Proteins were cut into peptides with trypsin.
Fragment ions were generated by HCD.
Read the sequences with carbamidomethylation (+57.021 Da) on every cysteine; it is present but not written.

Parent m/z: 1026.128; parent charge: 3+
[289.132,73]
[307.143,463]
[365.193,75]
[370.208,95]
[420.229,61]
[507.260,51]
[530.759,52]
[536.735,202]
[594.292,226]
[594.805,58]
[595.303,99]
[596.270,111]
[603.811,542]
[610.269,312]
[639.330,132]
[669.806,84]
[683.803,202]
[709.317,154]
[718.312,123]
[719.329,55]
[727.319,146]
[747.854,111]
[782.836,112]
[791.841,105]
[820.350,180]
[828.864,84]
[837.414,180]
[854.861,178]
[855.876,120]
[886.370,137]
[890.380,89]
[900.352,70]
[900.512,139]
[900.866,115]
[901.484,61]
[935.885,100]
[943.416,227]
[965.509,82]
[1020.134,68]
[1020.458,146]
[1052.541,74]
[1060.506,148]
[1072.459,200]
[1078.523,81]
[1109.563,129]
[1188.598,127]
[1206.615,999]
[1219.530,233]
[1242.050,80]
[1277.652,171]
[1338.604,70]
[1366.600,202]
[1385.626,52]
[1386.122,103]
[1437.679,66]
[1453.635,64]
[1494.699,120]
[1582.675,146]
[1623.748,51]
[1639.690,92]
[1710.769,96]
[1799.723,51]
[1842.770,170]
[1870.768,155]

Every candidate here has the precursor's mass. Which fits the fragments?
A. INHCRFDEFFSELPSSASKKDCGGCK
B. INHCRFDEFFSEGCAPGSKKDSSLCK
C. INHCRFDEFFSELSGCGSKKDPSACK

Selected: B, INHCRFDEFFSEGCAPGSKKDSSLCK.

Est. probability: 0.99
What each peak is:
289.132: y5-NH3++
307.143: y2
365.193: b3
370.208: internal-PGSK
420.229: y3
507.260: y4
536.735: b8++
594.292: y5
594.805: y11-H2O++
595.303: y11-NH3++
603.811: y11++
610.269: b9++
639.330: y12++
683.803: b10++
709.317: y6
718.312: b11-H2O++
727.319: b11++
747.854: y14++
782.836: b12-H2O++
791.841: b12++
820.350: b13++
837.414: y7
935.885: b15++
943.416: b7
965.509: y8
1020.134: precursor-H2O+++
1020.458: precursor-NH3+++
1052.541: y9
1072.459: b8
1109.563: y10
1188.598: y11-H2O
1206.615: y11
1219.530: b9
1242.050: b21++
1277.652: y12
1338.604: a10
1366.600: b10
1385.626: b24++
1386.122: b24++ isotope
1437.679: y13
1453.635: b11
1494.699: y14
1582.675: b12
1623.748: y15
1639.690: b13
1710.769: y16
1799.723: b14
1842.770: a15
1870.768: b15